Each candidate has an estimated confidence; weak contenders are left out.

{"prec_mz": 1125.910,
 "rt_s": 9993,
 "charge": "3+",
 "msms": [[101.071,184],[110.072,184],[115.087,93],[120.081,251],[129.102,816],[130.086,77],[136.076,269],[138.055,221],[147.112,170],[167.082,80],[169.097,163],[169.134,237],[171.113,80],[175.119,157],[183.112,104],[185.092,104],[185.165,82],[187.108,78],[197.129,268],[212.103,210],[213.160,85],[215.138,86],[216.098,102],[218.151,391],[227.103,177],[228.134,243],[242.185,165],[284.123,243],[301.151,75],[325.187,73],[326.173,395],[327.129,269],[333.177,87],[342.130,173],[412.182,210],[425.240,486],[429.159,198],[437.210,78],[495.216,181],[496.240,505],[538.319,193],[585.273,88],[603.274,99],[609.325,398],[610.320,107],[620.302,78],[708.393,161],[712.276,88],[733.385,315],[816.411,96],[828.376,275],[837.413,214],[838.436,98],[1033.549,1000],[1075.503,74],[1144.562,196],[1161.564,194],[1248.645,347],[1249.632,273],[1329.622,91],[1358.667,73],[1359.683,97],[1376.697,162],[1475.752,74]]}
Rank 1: IKFETNPEDSPADQTLIVQSQPVEVIYDAK as its M+1 isotope (0.90)
Theoretical neutral mass: 3373.6929 Da; Explained intensity: 62%; Bonds covered: 14 of 29; Protein: Intermembrane lipid transfer protein VPS13C (VPS13C, Q709C8); Precursor neutral mass: 3374.708 Da (M+1 peak)
Marked peaks: 147.11 [y1]; 218.15 [y2]; 333.18 [y3]; 496.24 [y4]; 609.33 [y5]; 708.39 [y6]; 1033.55 [y9]; 1248.65 [y11]; 1376.70 [y12]; 1475.75 [y13]; 242.19 [b2]; 733.39 [b6]; 1161.56 [b10]; 1329.62 [b12]; 129.10 [y1-H2O]; 130.09 [y1-NH3]; 1359.68 [y12-NH3]; 828.38 [b15-H2O²⁺]; 284.12 [PAD internal]; 325.19 [QPV internal]; 326.17 [PVE internal]; 342.13 [PED internal]; 412.18 [PADQ internal]; 425.24 [PVEV internal]; 429.16 [PEDS internal]; 538.32 [PVEVI internal]; 101.07 [Imm-Q]; 120.08 [Imm-F]; 136.08 [Imm-Y]

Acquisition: Organism: Homo sapiens. Conditions of this sample: material: peripheral blood mononuclear cells; treatment: untreated control; extract: nuclear proteins; method: Q Exactive LC-MS/MS. Proteins were proteolysed with trypsin. The fragments were produced by HCD.